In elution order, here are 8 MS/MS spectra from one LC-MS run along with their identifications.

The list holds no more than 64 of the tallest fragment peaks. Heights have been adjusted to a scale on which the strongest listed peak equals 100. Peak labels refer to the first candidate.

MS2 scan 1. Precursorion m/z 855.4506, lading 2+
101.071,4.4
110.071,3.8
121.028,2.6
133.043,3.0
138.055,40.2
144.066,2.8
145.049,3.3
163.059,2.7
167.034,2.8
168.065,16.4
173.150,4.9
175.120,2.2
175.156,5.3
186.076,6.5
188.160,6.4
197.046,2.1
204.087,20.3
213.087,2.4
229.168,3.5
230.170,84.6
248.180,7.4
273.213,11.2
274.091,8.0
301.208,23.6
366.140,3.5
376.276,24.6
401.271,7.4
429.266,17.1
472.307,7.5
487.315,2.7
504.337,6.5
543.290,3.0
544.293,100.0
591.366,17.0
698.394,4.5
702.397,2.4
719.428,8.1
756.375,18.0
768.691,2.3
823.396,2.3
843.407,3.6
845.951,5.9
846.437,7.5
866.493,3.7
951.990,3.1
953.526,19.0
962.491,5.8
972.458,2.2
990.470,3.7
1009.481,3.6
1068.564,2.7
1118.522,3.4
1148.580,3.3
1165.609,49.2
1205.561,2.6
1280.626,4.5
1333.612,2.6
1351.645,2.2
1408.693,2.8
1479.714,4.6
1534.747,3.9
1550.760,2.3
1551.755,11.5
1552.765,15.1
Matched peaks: 376.276 is y1 +K[TMT6plex] | 504.337 is y2 +Q | 591.366 is y3 +S | 719.428 is y4 +Q | 866.493 is y5 +F | 953.526 is y6 +S | 1068.564 is y7 +D | 1165.609 is y8 +P | 1280.626 is y9 +D | 1408.693 is y10 +Q | 301.208 is b1 +[TMT6plex]-A | 429.266 is b2 +Q | 544.293 is b3 +D | 756.375 is b5 +PD | 843.407 is b6 +S | 990.470 is b7 +F | 1118.522 is b8 +Q | 1205.561 is b9 +S | 1333.612 is b10 +Q | 487.315 is y2-NH3 | 702.397 is y4-NH3 | 1148.580 is y8-NH3 | 972.458 is b7-H2O | 273.213 is a1 | 401.271 is a2 | 845.951 is p-H2O++ | 846.437 is p-NH3++ | 213.087 is DP internal | 101.071 is immonium Q | 230.170 is intact tag
Candidates: {"[TMT6plex]-AQDPDSFQSQK[TMT6plex] selected as M+1": "99%"}
Formula: C68[13C]8H119N17[15N]2O25 | Organism: Canis lupus

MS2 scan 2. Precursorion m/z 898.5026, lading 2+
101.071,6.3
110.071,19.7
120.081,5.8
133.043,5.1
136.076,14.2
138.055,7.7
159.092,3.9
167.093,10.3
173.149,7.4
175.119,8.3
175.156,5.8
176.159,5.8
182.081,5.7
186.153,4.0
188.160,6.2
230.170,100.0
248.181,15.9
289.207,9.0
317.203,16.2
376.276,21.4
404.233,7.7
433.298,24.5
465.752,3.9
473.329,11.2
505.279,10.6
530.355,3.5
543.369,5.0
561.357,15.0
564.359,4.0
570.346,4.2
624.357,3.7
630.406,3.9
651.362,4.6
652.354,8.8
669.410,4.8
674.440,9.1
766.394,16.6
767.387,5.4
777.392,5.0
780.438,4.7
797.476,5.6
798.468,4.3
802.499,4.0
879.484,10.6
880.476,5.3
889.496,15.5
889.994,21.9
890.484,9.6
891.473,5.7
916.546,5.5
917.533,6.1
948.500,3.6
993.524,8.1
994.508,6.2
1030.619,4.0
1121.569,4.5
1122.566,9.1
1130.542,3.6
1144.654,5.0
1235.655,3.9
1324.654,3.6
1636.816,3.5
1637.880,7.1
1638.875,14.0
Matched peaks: 376.276 is y1 +K[TMT6plex] | 433.298 is y2 +G | 561.357 is y3 +Q | 674.440 is y4 +L | 802.499 is y5 +Q | 917.533 is y6 +N[Deamidated] | 1030.619 is y7 +L | 1144.654 is y8 +N | 317.203 is b1 +[TMT6plex]-S | 404.233 is b2 +S | 505.279 is b3 +T | 652.354 is b4 +F | 766.394 is b5 +N | 879.484 is b6 +L | 994.508 is b7 +N[Deamidated] | 1122.566 is b8 +Q | 1235.655 is b9 +L | 289.207 is a1 | 624.357 is a4 | 889.496 is p-H2O++ | 889.994 is p-NH3++ | 101.071 is immonium Q | 120.081 is immonium F | 230.170 is intact tag
Candidates: {"[TMT6plex]-SSTFNLN[Deamidated]QLQGK[TMT6plex]": "95%"}
Formula: C73[13C]8H132N18[15N]2O25

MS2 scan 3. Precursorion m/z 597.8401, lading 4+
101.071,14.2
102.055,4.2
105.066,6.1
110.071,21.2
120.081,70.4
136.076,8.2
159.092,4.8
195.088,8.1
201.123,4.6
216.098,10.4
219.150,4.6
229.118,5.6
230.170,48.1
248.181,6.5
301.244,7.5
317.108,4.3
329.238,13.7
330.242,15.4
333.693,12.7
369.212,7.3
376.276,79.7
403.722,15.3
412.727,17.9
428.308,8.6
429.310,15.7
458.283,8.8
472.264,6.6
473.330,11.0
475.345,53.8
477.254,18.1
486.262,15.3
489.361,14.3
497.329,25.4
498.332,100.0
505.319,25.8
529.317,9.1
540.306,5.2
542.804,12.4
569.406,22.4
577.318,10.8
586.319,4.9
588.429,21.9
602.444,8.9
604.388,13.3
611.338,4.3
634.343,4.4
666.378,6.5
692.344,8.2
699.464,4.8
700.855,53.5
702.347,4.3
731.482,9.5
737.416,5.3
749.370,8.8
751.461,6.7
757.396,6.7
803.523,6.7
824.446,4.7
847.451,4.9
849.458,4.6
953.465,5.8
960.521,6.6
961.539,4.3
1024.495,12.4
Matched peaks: 376.276 is y1 +K[TMT6plex] | 475.345 is y2 +V | 588.429 is y3 +L | 803.523 is y5 +SQ | 458.283 is b2 +[TMT6plex]-LD | 529.317 is b3 +A | 666.378 is b4 +H | 333.693 is b4++ | 737.416 is b5 +A | 369.212 is b5++ | 824.446 is b6 +S | 412.727 is b6++ | 486.262 is b7++ +F | 542.804 is b8++ +L | 586.319 is b9++ +S | 700.855 is b11++ +ND | 757.396 is b12++ +L | 699.464 is y4-NH3 | 403.722 is b6-H2O++ | 477.254 is b7-H2O++ | 577.318 is b9-H2O++ | 634.343 is b10-H2O++ | 692.344 is b11-NH3++ | 201.123 is LS internal | 216.098 is SQ internal | 229.118 is DL internal | 317.108 is SND internal | 101.071 is immonium Q | 110.071 is immonium H | 120.081 is immonium F | 230.170 is intact tag
Candidates: {"[TMT6plex]-LDAHASFLSNDLASQLVK[TMT6plex] selected as M+1": "99%"}
Formula: C101[13C]8H177N25[15N]2O32 | Organism: Canis lupus

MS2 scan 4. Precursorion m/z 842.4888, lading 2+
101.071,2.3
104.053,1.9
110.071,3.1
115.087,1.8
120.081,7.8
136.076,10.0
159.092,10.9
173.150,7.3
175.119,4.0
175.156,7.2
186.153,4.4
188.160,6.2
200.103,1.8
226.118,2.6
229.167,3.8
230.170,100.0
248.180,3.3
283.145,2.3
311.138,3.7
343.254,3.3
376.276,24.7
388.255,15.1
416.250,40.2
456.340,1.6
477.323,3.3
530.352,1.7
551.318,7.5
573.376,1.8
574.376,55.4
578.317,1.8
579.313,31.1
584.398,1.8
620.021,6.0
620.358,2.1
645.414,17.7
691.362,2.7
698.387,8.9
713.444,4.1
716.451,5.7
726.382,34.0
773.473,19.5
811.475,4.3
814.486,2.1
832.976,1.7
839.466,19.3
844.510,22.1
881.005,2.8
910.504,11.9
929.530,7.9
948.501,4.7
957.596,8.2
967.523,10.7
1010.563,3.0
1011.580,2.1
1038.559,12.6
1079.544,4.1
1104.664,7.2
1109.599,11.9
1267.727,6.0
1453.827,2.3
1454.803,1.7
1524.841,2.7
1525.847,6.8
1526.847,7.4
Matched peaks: 376.276 is y1 +K[TMT6plex] | 477.323 is y2 +T | 574.376 is y3 +P | 645.414 is y4 +A | 716.451 is y5 +A | 773.473 is y6 +G | 844.510 is y7 +A | 957.596 is y8 +I | 1104.664 is y9 +F | 1267.727 is y10 +Y | 416.250 is b1 +[TMT6plex]-W | 579.313 is b2 +Y | 726.382 is b3 +F | 839.466 is b4 +I | 910.504 is b5 +A | 967.523 is b6 +G | 1038.559 is b7 +A | 1109.599 is b8 +A | 388.255 is a1 | 551.318 is a2 | 698.387 is a3 | 811.475 is a4 | 1010.563 is a7 | 832.976 is p-H2O++ | 200.103 is AGA internal | 283.145 is YF-CO internal | 311.138 is YF internal | 120.081 is immonium F | 136.076 is immonium Y | 159.092 is immonium W | 230.170 is intact tag
Candidates: {"[TMT6plex]-WYFIAGAAPTK[TMT6plex] selected as M+1": "99%"}
Formula: C77[13C]8H125N15[15N]2O18

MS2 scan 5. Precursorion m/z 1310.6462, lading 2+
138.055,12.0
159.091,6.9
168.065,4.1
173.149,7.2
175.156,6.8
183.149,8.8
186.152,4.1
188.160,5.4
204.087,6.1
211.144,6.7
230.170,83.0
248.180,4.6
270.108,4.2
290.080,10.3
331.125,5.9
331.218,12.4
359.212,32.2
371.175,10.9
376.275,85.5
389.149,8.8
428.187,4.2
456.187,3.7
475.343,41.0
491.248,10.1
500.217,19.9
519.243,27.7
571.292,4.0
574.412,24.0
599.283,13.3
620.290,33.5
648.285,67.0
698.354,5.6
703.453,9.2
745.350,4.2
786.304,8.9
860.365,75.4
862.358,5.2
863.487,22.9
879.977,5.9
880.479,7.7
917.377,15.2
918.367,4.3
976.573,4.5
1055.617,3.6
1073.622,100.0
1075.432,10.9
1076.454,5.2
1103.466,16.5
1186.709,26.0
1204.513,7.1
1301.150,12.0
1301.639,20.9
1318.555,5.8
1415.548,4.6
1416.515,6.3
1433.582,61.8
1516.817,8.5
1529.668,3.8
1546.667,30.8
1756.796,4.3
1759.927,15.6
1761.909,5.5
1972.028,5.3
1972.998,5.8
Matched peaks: 376.275 is y1 +K[TMT6plex] | 475.343 is y2 +V | 574.412 is y3 +V | 703.453 is y4 +E | 863.487 is y5 +C[Carbamidomethyl] | 976.573 is y6 +I | 1073.622 is y7 +P | 1186.709 is y8 +I | 1516.817 is y11 +TND | 1759.927 is y13 +GW | 359.212 is b1 +[TMT6plex]-E | 519.243 is b2 +C[Carbamidomethyl] | 648.285 is b3 +E | 860.365 is b5 +PD | 1103.466 is b7 +GW | 1204.513 is b8 +T | 1318.555 is b9 +N | 1433.582 is b10 +D | 1546.667 is b11 +I | 1756.796 is b13 +PI | 1055.617 is y7-H2O | 331.218 is a1 | 491.248 is a2 | 620.290 is a3 | 1301.150 is p-H2O++ | 1301.639 is p-NH3++ | 183.149 is IP-CO internal | 211.144 is IP internal | 270.108 is PDG internal | 290.080 is C[Carbamidomethyl]E internal | 331.125 is TND internal | 371.175 is PIC[Carbamidomethyl] internal | 389.149 is C[Carbamidomethyl]EV internal | 456.187 is PDGW internal | 500.217 is PIC[Carbamidomethyl]E internal | 599.283 is PIC[Carbamidomethyl]EV internal | 698.354 is PIC[Carbamidomethyl]EVV internal | 159.091 is immonium W | 230.170 is intact tag
Candidates: {"[TMT6plex]-EC[Carbamidomethyl]EPDGWTNDIPIC[Carbamidomethyl]EVVK[TMT6plex] selected as M+1": "99%"}
Formula: C108[13C]8H181N25[15N]2O37S2 | Organism: Canis lupus

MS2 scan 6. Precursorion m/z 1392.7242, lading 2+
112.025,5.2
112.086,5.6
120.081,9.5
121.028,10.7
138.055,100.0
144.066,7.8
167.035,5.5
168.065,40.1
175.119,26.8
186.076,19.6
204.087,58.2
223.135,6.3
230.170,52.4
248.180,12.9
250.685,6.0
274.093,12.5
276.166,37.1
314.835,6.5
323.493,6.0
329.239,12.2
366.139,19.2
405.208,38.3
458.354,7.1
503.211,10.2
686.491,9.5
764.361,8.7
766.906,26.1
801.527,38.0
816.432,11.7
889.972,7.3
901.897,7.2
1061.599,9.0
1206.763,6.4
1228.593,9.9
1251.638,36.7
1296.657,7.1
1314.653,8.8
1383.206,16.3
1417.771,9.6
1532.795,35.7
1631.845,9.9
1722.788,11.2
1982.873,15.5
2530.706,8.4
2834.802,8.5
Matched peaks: 175.119 is y1 +R | 276.166 is y2 +T | 405.208 is y3 +E | 764.361 is y6 +MLD | 1251.638 is y10 | 329.239 is b1 +[TMT6plex]-V | 686.491 is b2 +K[TMT6plex] | 801.527 is b3 +D | 1061.599 is b5 +ME | 1417.771 is b8 +NLE | 1532.795 is b9 +D | 766.906 is b9++ | 1631.845 is b10 +V | 816.432 is b10++ | 889.972 is b11++ +F | 503.211 is y4-NH3 | 1296.657 is b18-NH3++ | 1383.206 is p-H2O++ | 112.086 is immonium R-NH3 | 120.081 is immonium F | 230.170 is intact tag
Candidates: {"[TMT6plex]-VK[TMT6plex]DMENLEDVFIQMLDETR selected as M+1": "99%"}
Formula: C115[13C]8H201N27[15N]2O39S2 | Organism: Canis lupus

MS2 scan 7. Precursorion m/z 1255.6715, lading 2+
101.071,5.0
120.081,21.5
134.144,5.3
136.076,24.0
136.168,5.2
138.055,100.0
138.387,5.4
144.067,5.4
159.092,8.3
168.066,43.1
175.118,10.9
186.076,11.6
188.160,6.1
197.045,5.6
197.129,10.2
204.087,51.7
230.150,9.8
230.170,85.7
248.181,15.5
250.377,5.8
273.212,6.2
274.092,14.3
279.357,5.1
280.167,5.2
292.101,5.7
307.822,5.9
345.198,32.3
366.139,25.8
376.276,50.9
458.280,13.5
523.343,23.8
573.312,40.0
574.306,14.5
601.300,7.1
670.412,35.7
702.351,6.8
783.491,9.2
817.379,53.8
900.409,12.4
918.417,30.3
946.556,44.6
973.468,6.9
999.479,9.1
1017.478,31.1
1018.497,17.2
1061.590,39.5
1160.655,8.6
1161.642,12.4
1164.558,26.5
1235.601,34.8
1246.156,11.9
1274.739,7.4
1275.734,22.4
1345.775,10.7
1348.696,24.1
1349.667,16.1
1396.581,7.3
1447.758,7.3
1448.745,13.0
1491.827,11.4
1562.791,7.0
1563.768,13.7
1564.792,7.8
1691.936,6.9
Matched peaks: 376.276 is y1 +K[TMT6plex] | 523.343 is y2 +F | 670.412 is y3 +F | 783.491 is y4 +I | 946.556 is y5 +Y | 1061.590 is y6 +N[Deamidated] | 1160.655 is y7 +V | 1491.827 is y10 +FAL | 1691.936 is y12 +TV | 345.198 is b1 +[TMT6plex]-D | 458.280 is b2 +L | 573.312 is b3 +D | 702.351 is b4 +E | 817.379 is b5 +D | 918.417 is b6 +T | 1017.478 is b7 +V | 1164.558 is b8 +F | 1235.601 is b9 +A | 1348.696 is b10 +L | 1447.758 is b11 +V | 1562.791 is b12 +N[Deamidated] | 900.409 is b6-H2O | 999.479 is b7-H2O | 1246.156 is p-NH3++ | 120.081 is immonium F | 136.076 is immonium Y | 230.170 is intact tag
Candidates: {"[TMT6plex]-DLDEDTVFALVN[Deamidated]YIFFK[TMT6plex] selected as M+2": "90%"}
Formula: C114[13C]8H180N20[15N]2O34

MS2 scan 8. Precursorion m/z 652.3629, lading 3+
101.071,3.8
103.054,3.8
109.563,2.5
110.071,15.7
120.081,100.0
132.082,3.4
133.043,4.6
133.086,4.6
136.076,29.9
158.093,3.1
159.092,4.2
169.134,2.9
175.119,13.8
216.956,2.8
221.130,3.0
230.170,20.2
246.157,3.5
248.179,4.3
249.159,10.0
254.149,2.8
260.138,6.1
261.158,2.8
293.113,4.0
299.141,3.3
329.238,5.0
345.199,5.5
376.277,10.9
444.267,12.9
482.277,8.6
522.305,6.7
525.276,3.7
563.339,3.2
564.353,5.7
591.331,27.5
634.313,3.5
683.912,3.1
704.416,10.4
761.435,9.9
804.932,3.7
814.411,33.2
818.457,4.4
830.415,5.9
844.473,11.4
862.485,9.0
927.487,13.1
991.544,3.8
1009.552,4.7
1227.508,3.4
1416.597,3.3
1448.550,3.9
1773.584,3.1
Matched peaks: 175.119 is y1 +R | 329.238 is b1 +[TMT6plex]-V | 444.267 is b2 +D | 591.331 is b3 +F | 704.416 is b4 +L | 862.485 is b6 +TG | 158.093 is y1-NH3 | 844.473 is b6-H2O | 563.339 is a3 | 254.149 is PGV internal | 261.158 is FL internal | 120.081 is immonium F | 136.076 is immonium Y | 230.170 is intact tag
Candidates: {"[TMT6plex]-VDFLTGPGVTTYGAGIR selected as M+2": "85%", "none of these": "15%"}
Formula: C86[13C]4H142N21[15N]O26 | Organism: Canis lupus

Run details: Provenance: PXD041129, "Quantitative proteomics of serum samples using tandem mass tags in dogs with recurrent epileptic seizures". The sample was sourced from Canis lupus. Serum proteins reduced, alkylated, acetone precipitated, trypsin digested, TMT six-plex labeled, combined with internal standard pool; nanoLC C18 120 min gradient, Q Exactive Plus DDA Top8. Sample conditions: material: serum. Peptides were generated by digestion with trypsin.